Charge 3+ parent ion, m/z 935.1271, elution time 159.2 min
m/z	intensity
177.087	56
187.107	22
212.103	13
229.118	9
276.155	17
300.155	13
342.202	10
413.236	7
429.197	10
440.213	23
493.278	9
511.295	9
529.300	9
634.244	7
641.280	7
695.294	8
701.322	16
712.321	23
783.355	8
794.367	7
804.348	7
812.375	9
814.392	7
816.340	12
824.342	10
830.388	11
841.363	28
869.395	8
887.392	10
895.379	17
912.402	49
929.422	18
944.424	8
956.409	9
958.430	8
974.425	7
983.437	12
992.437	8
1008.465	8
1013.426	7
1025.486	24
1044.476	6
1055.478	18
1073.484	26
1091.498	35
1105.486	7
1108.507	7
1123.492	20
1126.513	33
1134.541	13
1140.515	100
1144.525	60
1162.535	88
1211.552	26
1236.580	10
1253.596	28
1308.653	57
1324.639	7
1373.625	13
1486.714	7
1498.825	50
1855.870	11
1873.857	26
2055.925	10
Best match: GLSTGLGDEGGFAPNLDSNAEALDLIVSA
Certainty: 0.90
Elemental formula: C120H191N31O46
Calculated monoisotopic mass: 2802.3559 Da
Matched intensity: 38%
Cleavages seen: 10 of 28
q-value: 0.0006
From protein: Enolase (eno, A0A2X0U5Q7)
Location: 218-246
Observed mass: 2802.359 Da
Specificity: one end was not made by the enzyme
Assigned peaks:
177.09	y(2)
276.16	y(3)
300.16	int. ALD
342.20	int. LDL
413.24	int. ALDL
429.20	int. EALD
440.21	int. PNLD
529.30	b(6)
812.38	b(9)-H2O
830.39	b(9)
869.40	b(10)-H2O
944.42	b(11)
1073.48	b(12)-H2O
1091.50	b(12)
1134.54	a(13)
1144.53	b(13)-H2O
1162.54	b(13)
1373.63	b(15)
1486.71	b(16)
1873.86	b(20)
2055.93	b(22)-H2O

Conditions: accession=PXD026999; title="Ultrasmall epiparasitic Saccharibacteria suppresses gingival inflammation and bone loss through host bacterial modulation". The sample is from Schaalia odontolytica. The study asks how association with the ultrasmall epibiont Saccharibacteria (TM7) changes its host bacterium Schaalia odontolytica XH001 and its ability to induce periodontal inflammation. Cell wall proteomes of XH001 cultures with and without the TM7 epibiont (5 biological replicates each) were compared by nanoLC-MS/MS. Sample conditions: material: cell wall; medium: brain heart infusion (BHI) broth; time: 24 h growth; extract: mutanolysin-released cell wall proteins. Peptides were generated by digestion with trypsin. Recorded on Orbitrap Fusion.